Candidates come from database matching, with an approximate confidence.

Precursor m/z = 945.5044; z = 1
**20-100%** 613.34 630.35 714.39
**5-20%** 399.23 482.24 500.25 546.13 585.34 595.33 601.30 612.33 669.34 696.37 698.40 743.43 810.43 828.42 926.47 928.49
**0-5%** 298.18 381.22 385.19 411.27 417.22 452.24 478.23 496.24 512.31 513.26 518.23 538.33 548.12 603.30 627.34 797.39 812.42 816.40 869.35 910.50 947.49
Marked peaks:
internal LPS	298.18
internal PSIT	399.23
internal LPSI	411.27
b5-H2O	482.24
b5	500.25
a6	585.34
b6-H2O	595.33
y6-H2O	612.33
b6	613.34
y6	630.35
b7-H2O	696.37
b7	714.39
y7	743.43
b8	828.42
p-NH3	928.49
Peptide: AMLPSITNV (near certain, 99%)
Modifications: none | Calculated mass: 944.5001 Da | Error: -3.2 ppm | Backbone bonds with an ion: 6 of 8 | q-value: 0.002 | Precursor neutral mass: 944.497 Da | Residues whose order the peaks leave open: A1-M2, P4-S5

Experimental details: Sample species: Homo sapiens. Recorded for this sample: material: pancreatic islets; clinical group: non-diabetic donor; treatment: none (untreated); extract: HLA class I-bound peptides (W6/32 immunoprecipitation). Measurement was carried out with no protease digestion. What were the spectra measured on? timsTOF SCP.